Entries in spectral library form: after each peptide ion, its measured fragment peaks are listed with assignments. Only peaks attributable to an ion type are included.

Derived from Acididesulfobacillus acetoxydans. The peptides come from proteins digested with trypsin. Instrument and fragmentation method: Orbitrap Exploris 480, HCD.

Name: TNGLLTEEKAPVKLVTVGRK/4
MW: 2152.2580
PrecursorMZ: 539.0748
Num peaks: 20
129.103 89 y1-18
147.113 20 y1
216.099 32 b2
240.134 17 internal EK-18
258.144 27 internal EK
285.155 19 internal NGL
459.302 16 y4
548.864 33 y10(2+)
552.340 28 y15(3+)
552.670 33 y15(3+)+i
560.356 100 y5
590.029 49 y16(3+)
642.393 22 y6-17
646.733 50 y18(3+)
659.422 73 y6
712.952 25 y13(2+)
772.507 39 y7
777.475 30 y14(2+)
827.999 68 y15(2+)
884.546 30 y16(2+)
Posterior probability: 0.99

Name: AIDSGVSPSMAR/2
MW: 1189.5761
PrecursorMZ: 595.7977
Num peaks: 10
157.135 80 a2
175.120 28 y1
185.130 23 b2
300.160 10 b3
561.284 38 y5
648.317 76 y6
747.386 22 y7
804.408 43 y8
891.443 43 y9
1006.468 100 y10
Posterior probability: 0.99

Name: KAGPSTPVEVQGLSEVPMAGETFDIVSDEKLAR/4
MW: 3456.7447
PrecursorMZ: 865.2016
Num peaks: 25
300.138 44 internal PMA
483.771 31 b10(2+)
486.203 29 internal PMAGE
542.295 59 b6
553.302 31 internal PVEVQ
567.304 31 b12-18(2+)
576.310 80 b12(2+)
616.380 37 y5
626.985 75 y17(3+)
732.379 29 b15-17(2+)
738.410 43 b8
818.440 81 y7
825.924 57 y15(2+)
826.427 65 y15(2+)+i
867.460 100 b9
917.506 66 y8
931.477 34 b19-17(2+)
966.529 81 b10
989.507 60 y18(2+)
1097.554 64 y20(2+)
1145.622 57 y10
1151.610 54 b12
1292.688 42 y11
1393.743 39 y12
1579.829 51 b16
Posterior probability: 0.99

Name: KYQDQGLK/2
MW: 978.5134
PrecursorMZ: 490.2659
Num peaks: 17
129.103 100 y1-18
130.087 18 y1-17
136.077 10 imm Y
147.114 32 y1
317.221 11 y3
428.257 17 y4-17
445.282 24 y4
481.269 8 prec-18(2+)
481.755 30 prec-17(2+)
535.253 14 b4
560.305 19 y5
671.341 14 y6-17
688.369 40 y6
720.327 12 b6
833.420 8 b7
834.412 8 y7-17
851.431 91 y7
Posterior probability: 0.99